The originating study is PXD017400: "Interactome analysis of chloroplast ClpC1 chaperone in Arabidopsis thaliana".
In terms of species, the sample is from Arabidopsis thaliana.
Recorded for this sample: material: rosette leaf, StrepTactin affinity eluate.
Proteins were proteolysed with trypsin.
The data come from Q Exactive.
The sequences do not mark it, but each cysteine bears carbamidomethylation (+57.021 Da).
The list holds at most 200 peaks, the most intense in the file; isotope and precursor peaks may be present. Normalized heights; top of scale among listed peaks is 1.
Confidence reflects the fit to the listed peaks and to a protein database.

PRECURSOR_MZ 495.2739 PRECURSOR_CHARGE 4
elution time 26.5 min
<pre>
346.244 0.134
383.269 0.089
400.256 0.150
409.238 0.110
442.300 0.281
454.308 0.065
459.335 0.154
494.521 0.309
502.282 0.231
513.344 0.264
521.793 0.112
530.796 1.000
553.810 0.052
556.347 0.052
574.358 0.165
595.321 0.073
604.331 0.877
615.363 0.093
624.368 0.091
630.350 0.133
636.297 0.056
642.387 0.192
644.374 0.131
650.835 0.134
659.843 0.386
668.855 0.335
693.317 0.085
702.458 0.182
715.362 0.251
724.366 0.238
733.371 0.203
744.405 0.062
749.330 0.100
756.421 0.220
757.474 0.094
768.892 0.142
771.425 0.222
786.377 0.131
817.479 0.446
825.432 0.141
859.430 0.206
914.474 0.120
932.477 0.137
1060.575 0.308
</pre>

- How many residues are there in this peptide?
  Peptide length = 17 residues.

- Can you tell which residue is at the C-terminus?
  That is lysine (K).

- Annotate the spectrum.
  {"346.244": "y3", "459.335": "y4", "574.358": "y5", "702.458": "y6", "817.479": "y7", "409.238": "y7²⁺", "502.282": "y8²⁺", "1060.575": "y9", "530.796": "y9²⁺", "604.331": "y10²⁺", "668.855": "y11²⁺", "733.371": "y12²⁺", "768.892": "y13²⁺", "825.432": "y14²⁺", "442.300": "b4", "513.344": "b5", "642.387": "b6", "771.425": "b7", "556.347": "y5-H2O", "521.793": "y9-H2O²⁺", "595.321": "y10-H2O²⁺", "659.843": "y11-H2O²⁺", "724.366": "y12-H2O²⁺", "624.368": "b6-H2O"}

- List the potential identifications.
  SKILAEEFGWDKDLAKK
Confidence: confident, 99%

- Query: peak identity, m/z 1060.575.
  The annotation at m/z 1060.575 is y9, which stands for the last 9 residues (GWDKDLAKK), charge 1+.

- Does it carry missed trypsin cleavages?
  3 altogether: after K2, K12 and K16.